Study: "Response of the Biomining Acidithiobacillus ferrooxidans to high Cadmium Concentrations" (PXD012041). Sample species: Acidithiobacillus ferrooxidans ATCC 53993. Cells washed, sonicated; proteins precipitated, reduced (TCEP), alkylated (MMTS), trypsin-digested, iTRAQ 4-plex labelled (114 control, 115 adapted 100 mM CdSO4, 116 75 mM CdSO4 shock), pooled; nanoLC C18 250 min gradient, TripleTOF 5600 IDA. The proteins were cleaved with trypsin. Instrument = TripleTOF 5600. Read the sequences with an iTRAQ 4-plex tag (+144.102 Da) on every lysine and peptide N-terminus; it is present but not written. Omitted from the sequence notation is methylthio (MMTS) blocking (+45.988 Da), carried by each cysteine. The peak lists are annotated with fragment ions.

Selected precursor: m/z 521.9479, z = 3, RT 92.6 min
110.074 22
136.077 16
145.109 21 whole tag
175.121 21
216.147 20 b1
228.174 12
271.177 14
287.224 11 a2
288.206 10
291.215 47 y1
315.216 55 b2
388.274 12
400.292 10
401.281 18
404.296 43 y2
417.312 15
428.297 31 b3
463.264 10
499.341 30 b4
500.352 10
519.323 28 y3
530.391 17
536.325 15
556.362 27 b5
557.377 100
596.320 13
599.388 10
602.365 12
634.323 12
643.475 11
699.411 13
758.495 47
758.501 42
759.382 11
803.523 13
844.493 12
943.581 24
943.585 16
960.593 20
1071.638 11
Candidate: AVIAGM[Oxidation]NPMDLK
Probability correct: 0.50
Could also be: AVIAGMNPM[Oxidation]DLK 0.50
Protein match: Chaperonin GroEL (groEL, B5EN19)
Residues: 106-117
Species: Acidithiobacillus ferrooxidans
Precursor neutral mass: 1562.822 Da